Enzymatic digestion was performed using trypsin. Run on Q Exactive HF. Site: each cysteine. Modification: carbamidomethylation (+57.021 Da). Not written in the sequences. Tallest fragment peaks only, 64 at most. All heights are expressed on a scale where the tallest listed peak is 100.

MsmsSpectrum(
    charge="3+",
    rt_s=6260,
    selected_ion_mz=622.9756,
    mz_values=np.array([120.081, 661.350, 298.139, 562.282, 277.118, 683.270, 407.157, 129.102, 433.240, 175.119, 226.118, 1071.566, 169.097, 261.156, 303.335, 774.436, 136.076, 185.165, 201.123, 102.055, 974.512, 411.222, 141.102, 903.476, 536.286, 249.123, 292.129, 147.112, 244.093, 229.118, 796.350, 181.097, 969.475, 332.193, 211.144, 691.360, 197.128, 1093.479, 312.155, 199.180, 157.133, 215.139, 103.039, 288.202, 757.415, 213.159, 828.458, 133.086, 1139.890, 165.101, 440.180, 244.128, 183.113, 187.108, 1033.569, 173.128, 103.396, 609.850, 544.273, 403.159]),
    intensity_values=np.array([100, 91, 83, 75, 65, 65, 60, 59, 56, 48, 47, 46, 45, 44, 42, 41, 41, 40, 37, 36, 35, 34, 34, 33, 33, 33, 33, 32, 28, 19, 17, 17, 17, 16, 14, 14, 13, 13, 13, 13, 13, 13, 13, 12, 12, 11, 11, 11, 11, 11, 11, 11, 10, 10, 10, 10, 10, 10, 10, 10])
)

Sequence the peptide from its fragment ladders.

Converting the precursor at m/z 622.9756 (3+) to neutral mass gives 1865.905 Da.

From a start of water plus a proton (19.018), the y ions read from the C-terminal end:
y1 147.112: +128.094 = K
y2 261.156: +114.044 = N
y3 332.193: +71.037 = A
y4 433.240: +101.047 = T
y5 562.282: +129.042 = E
y6 661.350: +99.068 = V
y7 774.436: +113.086 = L/I
y8 903.476: +129.040 = E
y9 974.512: +71.036 = A
y10 1071.566: +97.054 = P
Final y -> MH+: 795.35 = a gap that this step does not resolve

The b ladder begins at 1.007 (a proton) and is read from the N-terminus:
b2 277.118: +276.111 = possibly E + F (order not shown)
b3 440.180: +163.062 = Y
b5 683.270: +243.090 = possibly D + Q, or E + N, or G + W (order not shown)
b6 796.350: +113.080 = L/I
b ion 1093.479: +297.129 = a gap that this step does not resolve

So far the sequence reads (276.111 Da)Y(243.090 Da)LPAELVETANK, with masses in place of the unread parts. Read L as L or I.

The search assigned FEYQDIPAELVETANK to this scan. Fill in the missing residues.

276.111 = FE (calculated 276.111)
243.090 = QD (calculated 243.086)
The whole peptide comes to 1865.905 Da, against 1865.905 measured.

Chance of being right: 99%
Peak assignments: [(102.055, "E immonium"), (120.081, "F immonium"), (129.102, "y1-H2O"), (136.076, "Y immonium"), (141.102, "internal PA-CO"), (147.112, "y1"), (169.097, "internal PA"), (185.165, "internal LV-CO"), (201.123, "internal DI-CO"), (211.144, "internal IP"), (213.159, "internal LV"), (229.118, "internal DI"), (244.093, "internal QD"), (244.128, "y2-NH3"), (249.123, "a2"), (261.156, "y2"), (277.118, "b2"), (292.129, "internal YQ"), (298.139, "internal PAE"), (332.193, "y3"), (407.157, "internal YQD"), (411.222, "internal IPAE"), (433.240, "y4"), (440.180, "b3"), (536.286, "y10²⁺"), (544.273, "y5-H2O"), (562.282, "y5"), (661.350, "y6"), (683.270, "b5"), (757.415, "y7-NH3"), (774.436, "y7"), (796.350, "b6"), (903.476, "y8"), (974.512, "y9"), (1071.566, "y10"), (1093.479, "b9")]